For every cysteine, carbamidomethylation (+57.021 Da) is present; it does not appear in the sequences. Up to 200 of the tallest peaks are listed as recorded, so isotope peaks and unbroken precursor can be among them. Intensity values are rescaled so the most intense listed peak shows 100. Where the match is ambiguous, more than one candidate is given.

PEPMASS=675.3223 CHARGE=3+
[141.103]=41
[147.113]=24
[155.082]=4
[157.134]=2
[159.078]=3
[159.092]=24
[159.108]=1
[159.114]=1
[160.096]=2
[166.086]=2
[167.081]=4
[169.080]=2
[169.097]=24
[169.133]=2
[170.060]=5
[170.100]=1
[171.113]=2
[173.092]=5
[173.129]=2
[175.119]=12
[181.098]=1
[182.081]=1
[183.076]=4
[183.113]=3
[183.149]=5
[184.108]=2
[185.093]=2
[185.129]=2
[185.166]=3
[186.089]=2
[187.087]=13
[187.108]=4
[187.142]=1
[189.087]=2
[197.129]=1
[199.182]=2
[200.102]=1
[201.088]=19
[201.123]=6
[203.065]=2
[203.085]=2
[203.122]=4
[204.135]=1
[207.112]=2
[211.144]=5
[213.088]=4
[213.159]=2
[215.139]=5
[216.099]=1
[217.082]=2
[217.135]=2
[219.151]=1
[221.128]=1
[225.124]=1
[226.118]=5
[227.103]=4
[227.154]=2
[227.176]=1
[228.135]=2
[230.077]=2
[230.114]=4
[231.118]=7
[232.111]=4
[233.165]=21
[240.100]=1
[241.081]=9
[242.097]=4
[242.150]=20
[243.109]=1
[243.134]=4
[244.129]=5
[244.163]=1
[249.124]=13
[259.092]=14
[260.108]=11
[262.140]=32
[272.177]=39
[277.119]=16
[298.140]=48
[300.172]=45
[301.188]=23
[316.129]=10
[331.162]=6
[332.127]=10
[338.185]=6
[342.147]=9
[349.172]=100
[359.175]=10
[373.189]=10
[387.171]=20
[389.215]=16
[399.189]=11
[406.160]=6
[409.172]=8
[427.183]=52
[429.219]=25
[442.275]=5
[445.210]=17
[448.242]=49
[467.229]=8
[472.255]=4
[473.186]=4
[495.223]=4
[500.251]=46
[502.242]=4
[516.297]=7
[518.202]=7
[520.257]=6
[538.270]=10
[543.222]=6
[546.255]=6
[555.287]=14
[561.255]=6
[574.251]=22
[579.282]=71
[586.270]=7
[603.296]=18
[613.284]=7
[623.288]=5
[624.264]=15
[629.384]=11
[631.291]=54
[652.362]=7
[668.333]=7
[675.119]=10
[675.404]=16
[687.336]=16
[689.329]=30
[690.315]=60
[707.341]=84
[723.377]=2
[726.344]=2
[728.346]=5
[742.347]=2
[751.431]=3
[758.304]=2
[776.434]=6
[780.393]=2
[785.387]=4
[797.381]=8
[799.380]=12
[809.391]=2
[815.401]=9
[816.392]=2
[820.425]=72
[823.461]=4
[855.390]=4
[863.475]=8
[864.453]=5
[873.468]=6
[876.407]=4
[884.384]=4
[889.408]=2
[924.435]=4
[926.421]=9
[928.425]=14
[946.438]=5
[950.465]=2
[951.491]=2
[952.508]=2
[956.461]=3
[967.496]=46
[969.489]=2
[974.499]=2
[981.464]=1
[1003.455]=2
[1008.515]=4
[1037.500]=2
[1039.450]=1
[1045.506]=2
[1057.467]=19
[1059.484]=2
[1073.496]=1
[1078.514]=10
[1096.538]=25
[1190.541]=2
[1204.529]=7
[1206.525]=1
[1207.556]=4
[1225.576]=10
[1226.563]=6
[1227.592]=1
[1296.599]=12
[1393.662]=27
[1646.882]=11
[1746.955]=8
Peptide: LWEAMPAEEFIQMVSDK, 99%
Modifications: none; Chemical formula: C91H138N20O28S2; Monoisotopic mass: 2022.9431 Da; Explained intensity: 69%; Order taken from the database: L1-W2
Peak labels: 147.113 y1, 262.140 y2, 349.172 y3, 448.242 y4, 579.282 y5, 707.341 y6, 820.425 y7, 967.496 y8, 1096.538 y9, 1225.576 y10, 1393.662 y12, 300.172 b2, 429.219 b3, 500.251 b4, 631.291 b5, 728.346 b6, 799.380 b7, 928.425 b8, 1057.467 b9, 1204.529 b10, 244.129 y2-H2O, 331.162 y3-H2O, 166.086 y3-H2O^2, 689.329 y6-H2O, 690.315 y6-NH3, 950.465 y8-NH3, 1078.514 y9-H2O, 1207.556 y10-H2O, 1039.450 b9-H2O, 272.177 a2, 472.255 a4, 603.296 a5, 141.103 internal-PA-CO, 159.114 internal-VS-CO, 169.097 internal-PA, 173.092 internal-EA-CO, 183.076 internal-EA-H2O, 187.108 internal-VS, 201.088 internal-EA, 203.065 internal-SD, 203.085 internal-AM, 203.122 internal-MV-CO, 231.118 internal-MV, 232.111 internal-QM-CO, 241.081 internal-EE-H2O, 242.150 internal-IQ, 249.124 internal-EF-CO, 259.092 internal-EE, 260.108 internal-QM, 277.119 internal-EF, 298.140 internal-PAE, 316.129 internal-WE, 332.127 internal-EAM, 359.175 internal-QMV, 373.189 internal-IQM, 406.160 internal-EEF, 427.183 internal-PAEE, 520.257 internal-FIQM, 574.251 internal-PAEEF, 687.336 internal-PAEEFI, 159.092 imm. W, 160.096 imm. W 13C, 170.100 internal-PA 13C

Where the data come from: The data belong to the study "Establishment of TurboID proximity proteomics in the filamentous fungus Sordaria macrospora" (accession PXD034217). Source organism: Sordaria macrospora. The sample: material: mycelium; medium: Sordaria Westergaard's medium with 50 nM biotin and 40 mg/L arginine; time: 4 days growth; treatment: biotin boost 10 µM, 30 min; extract: biotin affinity purification (Strep-Tactin). The protease here was trypsin. Instrument for these spectra: Q Exactive HF. Fragment peaks have been charge-reduced to 1+ wherever their charge could be determined.